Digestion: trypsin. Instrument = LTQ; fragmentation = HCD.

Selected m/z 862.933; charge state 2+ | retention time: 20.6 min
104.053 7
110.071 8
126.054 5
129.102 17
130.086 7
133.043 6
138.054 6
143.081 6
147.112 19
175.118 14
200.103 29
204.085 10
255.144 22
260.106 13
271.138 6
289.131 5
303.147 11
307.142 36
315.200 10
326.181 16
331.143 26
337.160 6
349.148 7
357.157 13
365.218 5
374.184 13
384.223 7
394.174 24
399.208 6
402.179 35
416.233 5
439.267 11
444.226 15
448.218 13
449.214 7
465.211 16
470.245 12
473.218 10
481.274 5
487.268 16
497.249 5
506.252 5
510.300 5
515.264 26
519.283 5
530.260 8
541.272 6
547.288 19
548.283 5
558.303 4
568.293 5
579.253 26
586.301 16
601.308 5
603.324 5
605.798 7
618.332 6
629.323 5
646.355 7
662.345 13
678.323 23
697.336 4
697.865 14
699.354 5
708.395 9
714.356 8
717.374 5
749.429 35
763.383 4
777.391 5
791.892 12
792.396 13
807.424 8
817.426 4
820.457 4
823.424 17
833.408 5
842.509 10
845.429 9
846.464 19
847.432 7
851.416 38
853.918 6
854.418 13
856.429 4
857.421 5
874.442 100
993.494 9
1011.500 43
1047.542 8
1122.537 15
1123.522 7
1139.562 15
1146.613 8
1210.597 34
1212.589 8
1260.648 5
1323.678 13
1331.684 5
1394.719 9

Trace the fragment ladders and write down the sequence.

The precursor ion (m/z 862.933, charge 2+) has a neutral mass of 1723.851 Da.

For the y series, read from the C-terminus and start from water plus a proton (19.018):
y1 147.112: +128.094 = K
y2 307.142: +160.030 = C(+57.02)
y3 394.174: +87.032 = S
y4 465.211: +71.037 = A
y5 579.253: +114.042 = N
y6 678.323: +99.070 = V
y7 777.391: +99.068 = V
y8 874.442: +97.051 = P
y9 1011.500: +137.058 = H
y10 1139.562: +128.062 = Q
y11 1210.597: +71.035 = A
y12 1323.678: +113.081 = L/I
y13 1394.719: +71.041 = A
Whole peptide (MH+) minus the last y ion: 330.14 = an unread stretch

Start at 1.007 (a proton) and follow the b series from the N-terminus:
b2 143.081: +142.074 = tentatively A + A
b3 200.103: +57.022 = G
b4 331.143: +131.040 = M
b5 402.179: +71.036 = A
b6 515.264: +113.085 = L/I
b7 586.301: +71.037 = A
b8 714.356: +128.055 = Q
b9 851.416: +137.060 = H
b11 1047.542: +196.126 = possibly P + V
b12 1146.613: +99.071 = V
b13 1260.648: +114.035 = N
b14 1331.684: +71.036 = A
The whole peptide (MH+ - H2O) lies 375.16 above the last b ion, matching an unread stretch

Putting the steps together: [gap 142.074]GMALAQHPVVNASC[+57.0215]K. This is not a full sequence. L stands for leucine or isoleucine, which have the same mass.

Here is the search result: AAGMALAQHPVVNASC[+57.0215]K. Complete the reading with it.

142.074 = AA (calculated 142.074)
Whole peptide: calculated 1723.850 Da, measured 1723.851.

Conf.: very strong
Peak annotations: {"imm(M)": 104.053, "imm(H)": 110.071, "y1-H2O": 129.102, "y1-NH3": 130.086, "imm(C(cam))": 133.043, "b2": 143.081, "y1": 147.112, "b3": 200.103, "int. AGM": 260.106, "y2-H2O": 289.131, "a4": 303.147, "y2": 307.142, "b4": 331.143, "int. AQH": 337.160, "a5": 374.184, "int. ALAQ": 384.223, "y3": 394.174, "b5": 402.179, "y4": 465.211, "int. PVVNA": 481.274, "a6": 487.268, "b6-H2O": 497.249, "y9²⁺": 506.252, "b6": 515.264, "a7": 558.303, "b7-H2O": 568.293, "y5": 579.253, "b7": 586.301, "y11²⁺": 605.798, "y12²⁺": 662.345, "y6": 678.323, "b8-NH3": 697.336, "y13²⁺": 697.865, "b8": 714.356, "y14²⁺": 763.383, "y7": 777.391, "y15²⁺": 791.892, "y15²⁺+i": 792.396, "a9": 823.424, "b9-H2O": 833.408, "b9": 851.416, "parent-H2O²⁺": 853.918, "parent-NH3²⁺": 854.418, "y8-H2O": 856.429, "y8-NH3": 857.421, "y8": 874.442, "y9-H2O": 993.494, "y9": 1011.500, "b11": 1047.542, "y10-NH3": 1122.537, "y10": 1139.562, "b12": 1146.613, "y11": 1210.597, "b13": 1260.648, "y12": 1323.678, "b14": 1331.684, "y13": 1394.719}